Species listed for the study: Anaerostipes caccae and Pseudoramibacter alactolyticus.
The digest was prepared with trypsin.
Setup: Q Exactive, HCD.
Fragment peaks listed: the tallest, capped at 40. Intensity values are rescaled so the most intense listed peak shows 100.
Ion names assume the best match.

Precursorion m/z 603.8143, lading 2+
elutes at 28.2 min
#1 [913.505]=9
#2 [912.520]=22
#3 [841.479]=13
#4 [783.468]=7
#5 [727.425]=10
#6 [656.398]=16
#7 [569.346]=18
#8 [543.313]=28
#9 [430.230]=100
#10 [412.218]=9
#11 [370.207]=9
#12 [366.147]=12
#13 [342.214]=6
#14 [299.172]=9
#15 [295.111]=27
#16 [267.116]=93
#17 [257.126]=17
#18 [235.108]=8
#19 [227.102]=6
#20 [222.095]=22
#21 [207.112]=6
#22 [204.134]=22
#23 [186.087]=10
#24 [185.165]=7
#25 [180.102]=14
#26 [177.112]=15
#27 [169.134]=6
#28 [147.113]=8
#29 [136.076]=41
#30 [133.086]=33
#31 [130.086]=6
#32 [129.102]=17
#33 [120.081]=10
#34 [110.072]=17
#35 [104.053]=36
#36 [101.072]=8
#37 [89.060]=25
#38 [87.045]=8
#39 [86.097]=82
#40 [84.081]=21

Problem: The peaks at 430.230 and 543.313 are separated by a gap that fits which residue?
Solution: Delta = 113.083; match: leucine or isoleucine (L/I) (residue mass 113.084).

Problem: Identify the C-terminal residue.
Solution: That is lysine (K).

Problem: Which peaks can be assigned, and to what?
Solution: 84.08 imm(K-NH3); 86.10 imm(L/I); 104.05 imm(M); 129.10 y1-H2O; 130.09 y1-NH3; 136.08 imm(Y); 147.11 y1; 186.09 int(AN); 204.13 y2; 207.11 int(YA-CO); 227.10 int(PE); 235.11 int(YA); 257.13 int(ANA); 267.12 a2; 295.11 b2; 299.17 int(NAI); 366.15 b3; 370.21 int(ANAI); 412.22 y4-H2O; 430.23 y4; 543.31 y5; 656.40 y6; 841.48 y8; 912.52 y9

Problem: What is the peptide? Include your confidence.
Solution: MYANAILPEGK
Certainty: almost certain

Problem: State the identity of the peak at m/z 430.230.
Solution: m/z 430.230 is due to y4, that is, the last 4 residues (PEGK), charge 1+.